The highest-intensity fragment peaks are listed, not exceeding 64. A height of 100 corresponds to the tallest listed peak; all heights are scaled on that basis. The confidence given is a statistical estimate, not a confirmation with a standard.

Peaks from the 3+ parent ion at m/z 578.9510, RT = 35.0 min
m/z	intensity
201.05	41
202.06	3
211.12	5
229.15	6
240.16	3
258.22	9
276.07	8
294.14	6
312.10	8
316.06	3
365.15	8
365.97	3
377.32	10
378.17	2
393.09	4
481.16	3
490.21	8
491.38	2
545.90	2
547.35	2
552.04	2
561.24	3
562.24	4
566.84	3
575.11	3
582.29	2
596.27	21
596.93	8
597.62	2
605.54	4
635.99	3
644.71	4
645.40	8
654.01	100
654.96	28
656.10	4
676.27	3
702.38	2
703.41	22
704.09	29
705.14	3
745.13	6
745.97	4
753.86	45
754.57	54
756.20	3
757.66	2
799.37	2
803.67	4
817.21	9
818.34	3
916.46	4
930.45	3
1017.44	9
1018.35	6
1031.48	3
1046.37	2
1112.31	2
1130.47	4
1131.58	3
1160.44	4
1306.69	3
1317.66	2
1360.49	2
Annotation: {"y2": 276.07, "y3": 377.32, "y4": 490.21, "y6": 676.27, "y10++": 596.27, "y11": 1306.69, "y11++": 654.01, "y12++": 703.41, "y13++": 753.86, "y14++": 803.67, "b2": 229.15, "b6": 645.40, "b8": 930.45, "b10": 1130.47, "y2-H2O": 258.22, "b2-H2O": 211.12, "b3-H2O": 312.10, "a2": 201.05, "y3 isotope": 378.17, "y4 isotope": 491.38, "b10 isotope": 1131.58}
Putative IDs:
#1 EVTVDTEREADITEK: secure
PTMs: none
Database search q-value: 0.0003
Precursor neutral mass: 1733.831 Da
Order not shown by the fragments: E7-R8, E14-K15

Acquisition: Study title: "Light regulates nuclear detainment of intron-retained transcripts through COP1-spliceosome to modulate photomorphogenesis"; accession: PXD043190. Sample: Arabidopsis thaliana. Sample details: genotype: DCS5 overexpression (YFP tag); treatment: immunoprecipitation bait DCS5 (YFP tag). Digestion: trypsin. Setup: Orbitrap Fusion, HCD. Fragment m/z values are accurate only to about 0.5.